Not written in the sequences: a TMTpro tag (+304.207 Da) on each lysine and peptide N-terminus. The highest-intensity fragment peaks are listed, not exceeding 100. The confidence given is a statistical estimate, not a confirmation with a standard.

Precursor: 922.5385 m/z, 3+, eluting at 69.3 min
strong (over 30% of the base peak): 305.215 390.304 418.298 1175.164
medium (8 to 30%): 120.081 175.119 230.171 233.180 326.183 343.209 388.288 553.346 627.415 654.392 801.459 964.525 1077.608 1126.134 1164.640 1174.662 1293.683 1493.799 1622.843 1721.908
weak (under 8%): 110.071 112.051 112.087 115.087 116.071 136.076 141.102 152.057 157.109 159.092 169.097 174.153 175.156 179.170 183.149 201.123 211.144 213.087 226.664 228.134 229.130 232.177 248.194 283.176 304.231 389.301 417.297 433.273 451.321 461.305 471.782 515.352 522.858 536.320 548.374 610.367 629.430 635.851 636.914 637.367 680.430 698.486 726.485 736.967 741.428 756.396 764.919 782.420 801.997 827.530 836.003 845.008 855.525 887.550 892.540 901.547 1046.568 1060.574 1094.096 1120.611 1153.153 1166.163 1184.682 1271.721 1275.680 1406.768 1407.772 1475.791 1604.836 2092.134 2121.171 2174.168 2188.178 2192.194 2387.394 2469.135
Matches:
  LPPKVESLESLYFTPIPAR, 99%
Modifications: only the fixed ones; Chemical formula: C118[13C]14H211N25[15N]4O34; Mass error: -3.2 ppm; Explained intensity: 76%; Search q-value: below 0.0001; Source protein: Nuclear mitotic apparatus protein 1 (NUMA1, Q14980); Location: 1763-1781; Protein's organism: Homo sapiens
Explained peaks: 112.087 is R-NH3 immonium | 120.081 is F immonium | 136.076 is Y immonium | 141.102 is internal PA-CO | 157.109 is y1-H2O | 169.097 is internal PA | 175.119 is y1 | 183.149 is internal PI-CO | 201.123 is internal SL | 211.144 is internal PI | 229.130 is y2-NH3 | 305.215 is tag ion | 326.183 is y3-NH3 | 343.209 is y3 | 390.304 is a1 | 418.298 is b1 | 515.352 is b2 | 522.858 is b4++ | 536.320 is y5-NH3 | 553.346 is y5 | 627.415 is internal PPK | 629.430 is internal PKV | 636.914 is b6++ | 637.367 is y6-NH3 | 654.392 is y6 | 680.430 is b7++ | 726.485 is internal PPKV | 736.967 is b8++ | 801.459 is y7 | 836.003 is b10-H2O++ | 845.008 is b10++ | 855.525 is internal PPKVE | 892.540 is b11-H2O++ | 901.547 is b11++ | 964.525 is y8 | 1060.574 is y9-NH3 | 1077.608 is y9 | 1126.134 is y17++ | 1164.640 is y10 | 1174.662 is y18++ | 1175.164 is y18++ iso1 | 1275.680 is y11-H2O | 1293.683 is y11 | 1406.768 is y12 | 1407.772 is y12 iso1 | 1475.791 is y13-H2O | 1493.799 is y13 | 1604.836 is y14-H2O | 1622.843 is y14 | 1721.908 is y15

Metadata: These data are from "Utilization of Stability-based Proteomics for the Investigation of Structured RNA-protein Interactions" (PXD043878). Sampled organism(s): Homo sapiens. Recorded for this sample: strain: LNCaP; material: nuclear lysate. Proteins were proteolysed with trypsin. Which instrument and fragmentation? Orbitrap Exploris 480 and HCD.